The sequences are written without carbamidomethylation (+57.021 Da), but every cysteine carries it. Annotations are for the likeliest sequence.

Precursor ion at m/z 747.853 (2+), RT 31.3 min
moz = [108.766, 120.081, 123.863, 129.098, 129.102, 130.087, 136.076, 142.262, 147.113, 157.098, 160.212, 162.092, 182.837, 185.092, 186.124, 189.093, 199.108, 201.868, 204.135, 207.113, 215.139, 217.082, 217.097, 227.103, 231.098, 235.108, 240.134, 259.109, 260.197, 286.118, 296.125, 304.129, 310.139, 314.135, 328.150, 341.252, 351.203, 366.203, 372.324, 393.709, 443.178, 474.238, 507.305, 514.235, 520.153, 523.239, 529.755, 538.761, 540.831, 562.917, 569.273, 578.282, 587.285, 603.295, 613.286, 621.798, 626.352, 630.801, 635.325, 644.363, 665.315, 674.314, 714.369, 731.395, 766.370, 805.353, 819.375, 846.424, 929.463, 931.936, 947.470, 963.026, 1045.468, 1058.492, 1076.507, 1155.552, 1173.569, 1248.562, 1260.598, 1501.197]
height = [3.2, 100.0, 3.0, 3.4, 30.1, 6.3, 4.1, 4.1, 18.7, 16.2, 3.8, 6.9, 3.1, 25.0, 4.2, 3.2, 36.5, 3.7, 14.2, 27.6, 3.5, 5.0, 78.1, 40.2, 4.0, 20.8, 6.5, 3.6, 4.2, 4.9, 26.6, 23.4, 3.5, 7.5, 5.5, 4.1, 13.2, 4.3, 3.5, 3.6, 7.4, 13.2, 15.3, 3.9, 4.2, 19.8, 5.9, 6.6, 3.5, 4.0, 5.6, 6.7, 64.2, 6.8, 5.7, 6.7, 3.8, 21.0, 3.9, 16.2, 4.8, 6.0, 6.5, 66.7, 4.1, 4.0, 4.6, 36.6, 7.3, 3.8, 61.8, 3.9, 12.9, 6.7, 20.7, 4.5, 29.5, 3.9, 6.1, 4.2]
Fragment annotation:
mz,ion
120.081,immonium F
129.102,y1-H2O
130.087,y1-NH3
147.113,y1
157.098,int(SP-CO)
185.092,int(SP)
186.124,y2-H2O
199.108,int(PE-CO)
204.135,y2
207.113,a2
217.082,int(TD)
217.097,b2-H2O
227.103,int(PE)
231.098,int(ET)
235.108,b2
296.125,int(SPE-H2O)
304.129,b3-H2O
310.139,int(PET-H2O)
314.135,int(SPE)
328.150,int(PET)
351.203,y3
366.203,y6++
443.178,int(PETD)
474.238,y8++
507.305,y4
529.755,y9-H2O++
538.761,y9++
578.282,y10-H2O++
587.285,y10++
621.798,y11-H2O++
630.801,y11++
644.363,y5
665.315,y12-H2O++
674.314,y12++
714.369,y6-NH3
731.395,y6
846.424,y7
929.463,y8-H2O
947.470,y8
1076.507,y9
1155.552,y10-H2O
1173.569,y10
1260.598,y11
Proposed peptide: FSSPETDSHRFGK, 0.99
PTMs: none
Formula: C65H95N19O22
Share of listed intensity explained: 84%
Cleavages seen: 12 of 12
Source protein: Carnitine O-palmitoyltransferase 1, liver isoform (Cpt1a, P97742)

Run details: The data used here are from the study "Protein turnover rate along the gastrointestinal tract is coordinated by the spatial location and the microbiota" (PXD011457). The sample comes from Mus musculus. Conditions of this sample: fraction: SAX fraction pH 11. Proteolysis: trypsin. Peptide fragmentation: HCD.